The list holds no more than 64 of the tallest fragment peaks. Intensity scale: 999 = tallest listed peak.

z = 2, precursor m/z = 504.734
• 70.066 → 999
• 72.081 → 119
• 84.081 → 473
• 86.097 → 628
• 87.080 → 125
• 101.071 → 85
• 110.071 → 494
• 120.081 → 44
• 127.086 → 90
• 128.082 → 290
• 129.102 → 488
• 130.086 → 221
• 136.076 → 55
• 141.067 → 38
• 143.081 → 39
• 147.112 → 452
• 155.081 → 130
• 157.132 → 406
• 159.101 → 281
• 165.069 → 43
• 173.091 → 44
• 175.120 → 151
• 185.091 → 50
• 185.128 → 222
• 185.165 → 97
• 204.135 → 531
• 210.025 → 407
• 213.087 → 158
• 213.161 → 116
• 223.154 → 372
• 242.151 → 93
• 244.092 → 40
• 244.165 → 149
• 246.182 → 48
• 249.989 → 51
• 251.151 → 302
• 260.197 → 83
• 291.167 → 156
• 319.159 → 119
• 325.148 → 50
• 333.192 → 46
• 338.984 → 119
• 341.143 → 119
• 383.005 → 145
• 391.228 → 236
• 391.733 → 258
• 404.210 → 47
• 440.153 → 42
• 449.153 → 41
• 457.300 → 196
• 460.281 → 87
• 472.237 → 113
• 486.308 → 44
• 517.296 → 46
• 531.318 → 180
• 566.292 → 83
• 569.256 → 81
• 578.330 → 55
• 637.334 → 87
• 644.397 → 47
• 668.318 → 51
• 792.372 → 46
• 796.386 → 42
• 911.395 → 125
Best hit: PDQVYDGSK
Est. probability: 99%
Mods: none; Chemical formula: C43H65N11O17; Share of listed intensity explained: 33%; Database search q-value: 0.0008; Source protein: 6,7-dimethyl-8-ribityllumazine synthase (RIB4, P50861); Location: 9-17; Organism: Saccharomyces cerevisiae; Neutral mass: 1007.453 Da; Residues whose order the peaks leave open: Y5-D6, G7-S8
Peaks accounted for:
mz,ion
70.066,imm(P)
72.081,imm(V)
84.081,imm(K-NH3)
101.071,imm(Q)
129.102,y1-H2O
130.086,y1-NH3
136.076,imm(Y)
147.112,y1
185.091,a2
213.087,b2
291.167,y3
341.143,b3
569.256,y5
668.318,y6
796.386,y7
911.395,y8

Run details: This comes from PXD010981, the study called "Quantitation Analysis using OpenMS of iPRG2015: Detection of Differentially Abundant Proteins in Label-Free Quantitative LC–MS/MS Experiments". The sample originates from Saccharomyces cerevisiae. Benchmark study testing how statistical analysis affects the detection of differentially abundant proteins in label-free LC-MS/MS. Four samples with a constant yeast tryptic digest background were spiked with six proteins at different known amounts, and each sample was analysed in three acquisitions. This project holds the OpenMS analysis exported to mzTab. Sample details: strain: S288c (ATCC 204508); material: tryptic digest of whole cells with spiked-in protein digests; spike-in mixture: sample 1. The digesting enzyme was trypsin. The measurements used Q Exactive as the mass spectrometer and HCD for fragmentation.